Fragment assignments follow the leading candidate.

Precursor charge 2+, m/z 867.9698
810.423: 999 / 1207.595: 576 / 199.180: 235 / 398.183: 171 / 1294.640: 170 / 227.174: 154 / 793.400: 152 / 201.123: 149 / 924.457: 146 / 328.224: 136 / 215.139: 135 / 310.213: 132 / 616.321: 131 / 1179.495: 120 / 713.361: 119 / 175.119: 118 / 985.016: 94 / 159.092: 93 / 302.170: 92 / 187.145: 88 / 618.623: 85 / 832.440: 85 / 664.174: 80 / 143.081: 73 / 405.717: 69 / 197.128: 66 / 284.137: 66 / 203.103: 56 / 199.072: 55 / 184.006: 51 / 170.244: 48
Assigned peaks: y(1) +R (175.12) | y(5) (616.32) | y(6) +P (713.36) | y(7) +P (810.42) | y(7) 2+ (405.72) | y(8) +N (924.46) | y(10) +PW (1207.60) | y(11) +S (1294.64) | b(2) +LI (227.17) | b(3) +T (328.22) | y(7)-NH3 (793.40) | b(3)-H2O (310.21) | a(2) (199.18) | internal IT-CO (187.15) | internal IT-H2O (197.13) | internal LS (201.12) | internal IT (215.14) | internal PW (284.14) | internal TLS (302.17) | internal PWN (398.18) | imm(W) (159.09)
Putative peptide: LITLSPWNPPPASWR
Confidence: high
PTMs: none; Theoretical neutral mass: 1733.9253 Da; Protein: Clustered mitochondria protein homolog (CLU1, A0A175VY37); Species: Madurella mycetomatis; Order taken from the database: P6-W7, P11-W14

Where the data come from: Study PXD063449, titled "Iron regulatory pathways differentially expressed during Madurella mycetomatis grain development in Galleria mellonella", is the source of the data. Organism: Madurella mycetomatis. Mycelia grown 7 days in iron-deplete medium, ground in liquid nitrogen, SDS lysis, FASP tryptic digest; 250 ng peptides on Dionex RSLCnano with Q Exactive, 2 h 13 min gradient, Top15 DDA; Proteome Discoverer search. Recorded for this sample: strain: MM55; material: mycelia; treatment: iron limitation; time: 7 days; medium: iron-deplete yeast nitrogen base with glucose and glutamine, pH 6.5; extract: SDS lysate, FASP tryptic digest. Protease: trypsin. Fragmentation: HCD; instrument: Q Exactive.